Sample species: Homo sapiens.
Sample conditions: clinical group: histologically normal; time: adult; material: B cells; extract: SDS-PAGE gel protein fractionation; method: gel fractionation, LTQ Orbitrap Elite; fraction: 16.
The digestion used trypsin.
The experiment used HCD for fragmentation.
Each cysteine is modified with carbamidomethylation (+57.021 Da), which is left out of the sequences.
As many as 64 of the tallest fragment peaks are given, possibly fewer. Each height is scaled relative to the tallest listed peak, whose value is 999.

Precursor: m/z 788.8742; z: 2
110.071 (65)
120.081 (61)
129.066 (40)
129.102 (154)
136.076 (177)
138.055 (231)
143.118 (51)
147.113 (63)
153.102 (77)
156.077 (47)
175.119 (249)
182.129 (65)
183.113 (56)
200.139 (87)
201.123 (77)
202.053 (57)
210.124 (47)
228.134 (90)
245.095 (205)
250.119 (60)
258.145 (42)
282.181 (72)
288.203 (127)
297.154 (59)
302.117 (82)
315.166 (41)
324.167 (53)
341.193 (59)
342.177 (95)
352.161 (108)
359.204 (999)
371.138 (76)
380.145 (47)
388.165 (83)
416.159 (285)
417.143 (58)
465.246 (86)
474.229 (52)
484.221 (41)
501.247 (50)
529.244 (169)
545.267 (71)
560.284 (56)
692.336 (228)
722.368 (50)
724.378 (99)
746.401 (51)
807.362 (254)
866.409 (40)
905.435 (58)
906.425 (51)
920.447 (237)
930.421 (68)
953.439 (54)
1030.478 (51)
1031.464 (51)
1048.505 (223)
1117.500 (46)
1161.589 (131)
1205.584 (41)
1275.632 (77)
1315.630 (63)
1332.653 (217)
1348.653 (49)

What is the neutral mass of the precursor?
The neutral mass is 1575.734 Da, from (m/z − 1.00728) × 2.

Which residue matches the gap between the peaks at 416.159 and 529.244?
Observed 113.085, residue mass 113.084, matched to leucine or isoleucine (L/I).

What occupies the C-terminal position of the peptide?
It is arginine (R).

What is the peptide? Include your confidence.
[+42.0106]-AMGNLQIDFADPSR (confidence 99%)

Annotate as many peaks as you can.
175.119: y1, 359.204: y3, 474.229: y4, 545.267: y5, 692.336: y6, 807.362: y7, 920.447: y8, 1048.505: y9, 1161.589: y10, 1275.632: y11, 1332.653: y12, 245.095: b2, 302.117: b3, 416.159: b4, 529.244: b5, 341.193: y3-H2O, 342.177: y3-NH3, 1315.630: y12-NH3, 388.165: a4, 501.247: a5, 200.139: internal NL-CO, 228.134: internal NL, 120.081: imm(F)

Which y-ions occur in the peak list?
y1, y3, y4, y5, y6, y7, y8, y9, y10, y11 and y12.

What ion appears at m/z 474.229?
The ion at m/z 474.229 is y4, corresponding to the last 4 residues (DPSR), charge 1+.

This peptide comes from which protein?
Guanine nucleotide-binding protein G(i) subunit alpha-2 (GNAI2, P04899), residues 87 to 100.

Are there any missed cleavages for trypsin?
There are none.